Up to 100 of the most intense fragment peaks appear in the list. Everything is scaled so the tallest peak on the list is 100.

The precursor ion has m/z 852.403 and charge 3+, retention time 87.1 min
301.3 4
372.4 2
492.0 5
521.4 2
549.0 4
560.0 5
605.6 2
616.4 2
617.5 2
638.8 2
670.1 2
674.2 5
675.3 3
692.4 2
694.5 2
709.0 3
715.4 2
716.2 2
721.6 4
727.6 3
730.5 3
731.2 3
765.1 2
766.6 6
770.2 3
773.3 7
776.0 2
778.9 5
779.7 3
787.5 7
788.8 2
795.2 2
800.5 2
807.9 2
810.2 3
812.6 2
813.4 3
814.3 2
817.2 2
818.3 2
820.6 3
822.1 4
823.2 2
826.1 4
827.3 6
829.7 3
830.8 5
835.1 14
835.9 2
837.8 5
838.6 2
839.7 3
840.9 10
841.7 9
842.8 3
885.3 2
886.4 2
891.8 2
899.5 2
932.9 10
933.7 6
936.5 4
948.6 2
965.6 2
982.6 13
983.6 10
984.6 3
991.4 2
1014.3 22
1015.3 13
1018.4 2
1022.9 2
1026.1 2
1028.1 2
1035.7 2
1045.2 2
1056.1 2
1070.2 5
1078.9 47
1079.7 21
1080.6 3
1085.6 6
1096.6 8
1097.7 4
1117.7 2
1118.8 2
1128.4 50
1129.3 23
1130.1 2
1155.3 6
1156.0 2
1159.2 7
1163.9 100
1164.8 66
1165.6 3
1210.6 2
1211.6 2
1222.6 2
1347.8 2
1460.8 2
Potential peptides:
1. TQAVEYFGEWILNPSNYAFQR + a sodium ion in place of a proton (+21.982 Da) (site open) (90%)
Taxon: Mus musculus
Precursor neutral mass: 2554.187 Da
Explained peaks: b3 = 301.3, b6 = 692.4, b12++ = 730.5, b13++ = 787.5, y15++ = 932.9, b16++ = 936.5, y8 = 982.6, y8 iso1 = 983.6, y16++ = 1014.3, y17++ = 1078.9, y9 = 1096.6, y9 iso1 = 1097.7, y18++ = 1128.4, y19++ = 1163.9

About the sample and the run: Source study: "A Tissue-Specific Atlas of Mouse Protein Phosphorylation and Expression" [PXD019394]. The sample was obtained from Mus musculus. Experimental condition: run type: fraction series; material: brain; extract: whole proteome, in-gel tryptic digest; fraction: 3. The proteins were cleaved with trypsin. Instrument = LTQ Orbitrap; fragmentation = CID. Fragment tolerance: 0.5 m/z.